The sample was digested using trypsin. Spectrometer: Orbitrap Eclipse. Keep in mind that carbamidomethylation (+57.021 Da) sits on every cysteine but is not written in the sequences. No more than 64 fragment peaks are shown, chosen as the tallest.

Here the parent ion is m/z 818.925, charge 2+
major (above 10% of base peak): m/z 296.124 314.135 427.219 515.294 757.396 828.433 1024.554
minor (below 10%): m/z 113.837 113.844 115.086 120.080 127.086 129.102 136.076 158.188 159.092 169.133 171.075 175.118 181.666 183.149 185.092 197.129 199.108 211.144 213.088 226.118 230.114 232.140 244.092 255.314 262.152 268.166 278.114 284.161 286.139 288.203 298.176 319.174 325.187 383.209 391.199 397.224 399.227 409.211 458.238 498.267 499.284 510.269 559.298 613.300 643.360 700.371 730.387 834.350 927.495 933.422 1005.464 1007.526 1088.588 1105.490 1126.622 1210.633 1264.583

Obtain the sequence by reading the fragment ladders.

The neutral mass calculated from the precursor m/z 818.925 and charge 2+ is 1635.835 Da.

y-ion ladder, read starting at the C-terminus, from H2O plus a proton (19.018):
y1 175.118: +156.100 = R
y2 232.140: +57.022 = G
y3 319.174: +87.034 = S
y5 515.294: +196.120 = a gap that could be P + V
y6 643.360: +128.066 = Q
y7 700.371: +57.011 = G
y8 757.396: +57.025 = G
y9 828.433: +71.037 = A
y10 927.495: +99.062 = V
y11 1024.554: +97.059 = P
y12 1210.633: +186.079 = W
Difference between MH+ and the last y ion: 426.21 = an open gap

b series, read from the N-terminus, starting from a proton (1.007):
b 314.135: +313.128 = an open gap
b 427.219: +113.084 = L/I
b 613.300: +186.081 = W

What the steps support is {313.128}LWPVAGGQ{196.120}SGR; they leave the rest open. L is written for L/I.

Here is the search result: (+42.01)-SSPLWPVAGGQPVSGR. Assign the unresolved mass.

- (+42.01)-SSP: calculated 313.127, observed 313.128
- PV: calculated 196.121, observed 196.120
The whole peptide comes to 1635.837 Da, against 1635.835 measured.

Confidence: firm
Fragment matches: 159.09 (imm(W)), 169.13 (internal-PV-CO), 175.12 (y1), 183.15 (internal-PL-CO), 185.09 (internal-SP), 197.13 (internal-PV), 211.14 (internal-PL), 226.12 (internal-QP), 232.14 (y2), 268.17 (internal-PVA), 284.16 (internal-PVS), 286.14 (a3), 296.12 (b3-H2O), 298.18 (internal-SPL), 314.14 (b3), 319.17 (y3), 325.19 (internal-QPV), 383.21 (internal-WPV), 397.22 (internal-PLW), 399.23 (a4), 409.21 (b4-H2O), 427.22 (b4), 498.27 (y5-NH3), 510.27 (internal-PVAGGQ), 515.29 (y5), 613.30 (b5), 643.36 (y6), 700.37 (y7), 757.40 (y8), 828.43 (y9), 927.50 (y10), 1007.53 (y11-NH3), 1024.55 (y11), 1210.63 (y12)